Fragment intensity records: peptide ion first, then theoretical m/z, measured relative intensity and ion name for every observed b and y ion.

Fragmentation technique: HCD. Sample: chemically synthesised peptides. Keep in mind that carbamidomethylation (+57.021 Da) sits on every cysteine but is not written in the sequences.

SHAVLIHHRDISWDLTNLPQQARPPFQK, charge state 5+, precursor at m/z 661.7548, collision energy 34
147.113	218	y1
225.098	733	b2
275.171	55	y2
296.135	371	b3
299.168	30	b8³⁺
367.205	47	y9³⁺
395.204	262	b4
399.556	63	y10³⁺
427.239	24	b11³⁺
508.288	190	b5
508.948	40	y13³⁺
518.276	37	b13³⁺
550.304	81	y9²⁺
556.618	393	b14³⁺
583.812	158	b10²⁺
594.313	41	b15³⁺
598.830	999	y10²⁺
616.345	270	y5
621.372	114	b6
640.355	122	b11²⁺
683.871	99	b12²⁺
712.394	94	y12²⁺
762.918	108	y13²⁺
772.446	85	y6
834.424	507	b14²⁺
843.484	163	y7
890.966	66	b15²⁺
895.465	65	y22³⁺
941.490	62	b16²⁺
971.542	151	y8
998.511	61	b17²⁺
1099.601	78	y9
1196.653	227	y10

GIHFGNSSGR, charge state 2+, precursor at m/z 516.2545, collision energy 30
171.113	11	b2
175.119	23	y1
232.140	7	y2
308.172	330	b3
319.172	7	y3
406.204	29	y4
431.202	999	y8²⁺
455.240	49	b4
487.744	19	y9²⁺
512.262	12	b5
520.247	43	y5
577.269	495	y6
626.305	6	b6
713.337	4	b7
724.337	673	y7
861.396	112	y8

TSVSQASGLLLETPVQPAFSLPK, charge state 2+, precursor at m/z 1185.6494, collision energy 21
147.113	4	y1
244.166	199	y2
357.250	49	y3
375.187	6	b4
444.282	87	y4
503.246	25	b5
574.283	54	b6
591.350	29	y5
657.359	12	y12²⁺
661.315	38	b7
718.337	25	b8
759.440	324	y7
770.443	13	y14²⁺
831.421	154	b9
887.499	90	y8
934.530	9	y18²⁺
944.505	197	b10
986.567	10	y9
998.559	23	y19²⁺
1042.075	24	y20²⁺
1057.589	174	b11
1083.620	507	y10
1091.609	8	y21²⁺
1184.667	387	y11
1186.631	999	b12
1287.679	195	b13
1313.710	331	y12
1426.794	272	y13
1483.800	27	b15
1539.878	164	y14
1611.859	78	b16
1652.962	18	y15
1709.984	41	y16
1797.016	35	y17
1868.053	16	y18

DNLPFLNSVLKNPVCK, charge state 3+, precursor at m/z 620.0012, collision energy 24
147.113	2	y1
230.077	311	b2
307.143	13	y2
343.161	73	b3
503.265	11	y4
579.819	15	y10²⁺
617.308	11	y5
636.361	28	y11²⁺
709.895	84	y12²⁺
745.403	6	y6
758.421	999	y13²⁺
814.963	82	y14²⁺
858.487	9	y7
1044.587	5	y9
1158.630	3	y10

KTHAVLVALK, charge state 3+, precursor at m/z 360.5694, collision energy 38
147.113	999	y1
184.108	66	b3²⁺
215.655	4	y4²⁺
219.627	39	b4²⁺
230.150	29	b2
260.197	610	y2
269.161	50	b5²⁺
325.703	56	b6²⁺
331.234	437	y3
367.209	195	b3
375.237	12	b7²⁺
425.779	8	y8²⁺
430.302	178	y4
438.246	150	b4
537.314	93	b5
543.386	57	y5
642.455	9	y6
650.398	64	b6
713.492	9	y7
749.467	9	b7
850.551	3	y8

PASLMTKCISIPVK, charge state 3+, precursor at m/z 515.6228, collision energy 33
147.113	615	y1
169.097	362	b2
246.181	96	y2
256.129	195	b3
343.234	999	y3
369.213	135	b4
408.736	87	y7²⁺
445.217	99	b8²⁺
456.318	70	y4
472.784	72	y8²⁺
500.254	112	b5
523.307	54	y9²⁺
543.350	234	y5
545.275	92	b10²⁺
588.828	101	y10²⁺
601.301	76	b6
645.370	63	y11²⁺
650.344	56	b12²⁺
656.434	196	y6
688.886	389	y12²⁺
724.404	475	y13²⁺
729.396	45	b7
816.465	289	y7
944.560	112	y8
1045.607	92	y9

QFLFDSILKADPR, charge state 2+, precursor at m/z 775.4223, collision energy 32
175.119	56	y1
272.172	999	y2
276.134	56	b2
389.218	50	b3
458.236	11	y4
536.287	3	b4
586.331	15	y5
699.415	21	y6
711.393	3	y12²⁺
738.346	4	b6
812.499	11	y7
851.430	5	b7
899.531	32	y8
964.514	4	b8
1014.558	35	y9
1161.626	41	y10
1163.646	13	b10
1274.710	23	y11
1278.673	70	b11

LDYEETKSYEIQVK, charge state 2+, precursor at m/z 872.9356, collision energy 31
147.113	350	y1
229.118	260	b2
246.181	478	y2
374.240	276	y3
392.182	254	b3
487.324	323	y4
497.782	14	y8²⁺
521.224	220	b4
548.306	55	y9²⁺
612.827	86	y10²⁺
616.366	160	y5
629.777	97	b10²⁺
650.267	160	b5
677.348	217	y11²⁺
686.319	49	b11²⁺
750.349	137	b12²⁺
751.314	134	b6
758.880	999	y12²⁺
779.430	191	y6
799.883	16	b13²⁺
816.394	351	y13²⁺
866.462	841	y7
879.409	57	b7
966.441	107	b8
994.557	385	y8
1095.604	515	y9
1129.505	65	b9
1224.647	359	y10
1258.547	347	b10
1353.690	176	y11
1371.631	204	b11
1499.690	130	b12
1516.753	71	y12
1598.758	46	b13

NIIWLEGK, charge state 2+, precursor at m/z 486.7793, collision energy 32
147.113	203	y1
204.134	222	y2
228.134	634	b2
333.177	284	y3
341.218	150	b3
446.261	375	y4
527.298	17	b4
632.340	636	y5
745.424	999	y6
858.508	16	y7